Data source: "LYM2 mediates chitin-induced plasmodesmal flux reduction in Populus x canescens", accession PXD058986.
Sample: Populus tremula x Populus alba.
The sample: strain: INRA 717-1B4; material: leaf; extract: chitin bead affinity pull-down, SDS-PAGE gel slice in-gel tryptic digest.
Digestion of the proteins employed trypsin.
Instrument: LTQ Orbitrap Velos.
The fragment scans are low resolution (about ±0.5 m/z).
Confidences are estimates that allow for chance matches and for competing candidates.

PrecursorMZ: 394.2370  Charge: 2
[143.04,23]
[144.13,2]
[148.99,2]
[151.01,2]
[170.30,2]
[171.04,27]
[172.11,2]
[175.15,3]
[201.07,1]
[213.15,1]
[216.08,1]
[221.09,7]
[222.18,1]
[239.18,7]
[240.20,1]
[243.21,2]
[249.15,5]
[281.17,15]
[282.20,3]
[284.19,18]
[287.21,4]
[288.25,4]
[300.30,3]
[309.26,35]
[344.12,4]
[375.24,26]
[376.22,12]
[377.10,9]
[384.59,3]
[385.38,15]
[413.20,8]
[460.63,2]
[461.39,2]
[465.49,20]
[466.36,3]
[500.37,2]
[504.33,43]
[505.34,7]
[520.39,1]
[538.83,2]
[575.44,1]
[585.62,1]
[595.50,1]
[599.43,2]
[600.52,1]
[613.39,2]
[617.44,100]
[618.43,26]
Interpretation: GIIESLR, weak or GILESLR, weak or VALESLR, very weak
Annotated peaks, taking the likeliest candidate: 175.15 y1; 288.25 y2; 375.24 y3; 504.33 y4; 617.44 y5; 309.26 y5^2; 171.04 b2; 284.19 b3; 413.20 b4; 500.37 b5; 613.39 b6; 143.04 a2; 385.38 p-H2O^2; 505.34 y4 isotope; 618.43 y5 isotope